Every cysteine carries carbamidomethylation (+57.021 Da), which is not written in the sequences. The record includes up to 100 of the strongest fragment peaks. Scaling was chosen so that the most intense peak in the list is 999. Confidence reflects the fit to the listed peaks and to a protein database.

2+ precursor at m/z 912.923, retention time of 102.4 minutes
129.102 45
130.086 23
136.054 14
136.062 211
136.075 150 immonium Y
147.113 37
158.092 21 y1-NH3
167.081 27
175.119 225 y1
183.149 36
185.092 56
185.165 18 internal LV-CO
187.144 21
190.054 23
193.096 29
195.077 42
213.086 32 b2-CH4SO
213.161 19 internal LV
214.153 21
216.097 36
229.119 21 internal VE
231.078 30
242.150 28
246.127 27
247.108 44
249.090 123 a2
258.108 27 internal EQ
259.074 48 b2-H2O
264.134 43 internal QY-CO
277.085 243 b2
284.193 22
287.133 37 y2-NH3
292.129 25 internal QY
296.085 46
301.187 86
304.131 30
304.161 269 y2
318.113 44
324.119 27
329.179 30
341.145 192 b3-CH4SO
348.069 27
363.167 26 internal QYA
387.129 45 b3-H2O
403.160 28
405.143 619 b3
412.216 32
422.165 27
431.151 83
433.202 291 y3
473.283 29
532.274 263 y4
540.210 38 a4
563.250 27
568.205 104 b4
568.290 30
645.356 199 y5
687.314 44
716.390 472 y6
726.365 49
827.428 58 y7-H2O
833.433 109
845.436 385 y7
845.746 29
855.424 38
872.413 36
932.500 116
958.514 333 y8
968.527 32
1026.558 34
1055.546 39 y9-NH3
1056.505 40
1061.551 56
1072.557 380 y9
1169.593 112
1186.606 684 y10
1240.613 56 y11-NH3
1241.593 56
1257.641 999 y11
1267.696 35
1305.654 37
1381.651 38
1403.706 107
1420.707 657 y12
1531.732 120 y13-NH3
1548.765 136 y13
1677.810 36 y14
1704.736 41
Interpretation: M(+15.99)EQYANNLEALVEER
Match confidence: 0.99
Modifications: oxidation on M1
Monoisotopic mass: 1823.8360 Da
Explained intensity: 76%
Protein match: Guanylate cyclase (MEDL_48996, A0A8S3TZ56)
Position in protein: 820-834
Species: Mytilus edulis
Precursor neutral mass: 1823.831 Da
Order not fixed by the main ion series: none

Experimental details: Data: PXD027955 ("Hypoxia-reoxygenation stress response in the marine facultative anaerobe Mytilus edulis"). This one is from Mytilus edulis. Experimental condition: material: digestive gland mitochondria; extract: phosphoprotein enrichment; treatment: hypoxia-reoxygenation (10 min anoxia, 15 min reoxygenation). Digestion was done with trypsin. What were the spectra measured on? Q Exactive.